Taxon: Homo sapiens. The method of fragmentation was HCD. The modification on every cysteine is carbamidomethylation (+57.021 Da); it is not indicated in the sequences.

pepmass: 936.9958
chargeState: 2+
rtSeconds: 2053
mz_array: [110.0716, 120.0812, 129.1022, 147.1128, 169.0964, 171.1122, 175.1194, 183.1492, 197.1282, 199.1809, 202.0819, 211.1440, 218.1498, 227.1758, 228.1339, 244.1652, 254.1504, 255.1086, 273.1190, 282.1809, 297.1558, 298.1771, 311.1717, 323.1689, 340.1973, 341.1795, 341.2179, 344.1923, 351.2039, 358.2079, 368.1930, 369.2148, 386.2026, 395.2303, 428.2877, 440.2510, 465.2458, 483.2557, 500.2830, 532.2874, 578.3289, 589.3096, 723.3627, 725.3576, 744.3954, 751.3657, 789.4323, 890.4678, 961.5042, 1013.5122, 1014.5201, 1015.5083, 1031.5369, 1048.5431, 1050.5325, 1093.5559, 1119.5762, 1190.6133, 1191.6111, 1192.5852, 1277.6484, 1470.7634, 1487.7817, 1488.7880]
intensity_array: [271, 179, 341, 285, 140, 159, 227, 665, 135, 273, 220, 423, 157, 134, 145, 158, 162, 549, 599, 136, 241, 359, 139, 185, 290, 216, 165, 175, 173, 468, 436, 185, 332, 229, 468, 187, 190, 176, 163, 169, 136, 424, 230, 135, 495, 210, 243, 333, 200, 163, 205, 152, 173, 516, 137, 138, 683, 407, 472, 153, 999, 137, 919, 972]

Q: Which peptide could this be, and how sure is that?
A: {"LGGSAPISAASATSLGHFTK": 0.99}

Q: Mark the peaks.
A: 110.0716 is imm H, 120.0812 is imm F, 129.1022 is y1-H2O, 147.1128 is y1, 169.0964 is int AP, 171.1122 is b2, 183.1492 is int PI-CO, 202.0819 is int GGS, 211.1440 is int PI, 228.1339 is b3, 273.1190 is int GGSA, 282.1809 is int API, 297.1558 is b4-H2O, 298.1771 is int PIS, 358.2079 is a5, 368.1930 is b5-H2O, 369.2148 is int SAPI, 386.2026 is b5, 395.2303 is y3, 440.2510 is int PISAA, 465.2458 is b6-H2O, 483.2557 is b6, 532.2874 is y4, 578.3289 is b7-H2O, 589.3096 is y5, 744.3954 is y15++, 789.4323 is y7, 890.4678 is y8, 961.5042 is y9, 1048.5431 is y10, 1119.5762 is y11, 1190.6133 is y12, 1191.6111 is y12 M+1, 1277.6484 is y13, 1470.7634 is y15-NH3, 1487.7817 is y15, 1488.7880 is y15 M+1

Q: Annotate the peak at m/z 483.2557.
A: m/z 483.2557 = b6; the first 6 residues (LGGSAP), charge 1+.

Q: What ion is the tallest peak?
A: Ion y13 is the peak at m/z 1277.6484: the last 13 residues (SAASATSLGHFTK), charge 1+.

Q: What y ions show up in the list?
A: y1, y3, y4, y5, y7, y8, y9, y10, y11, y12, y13 and y15.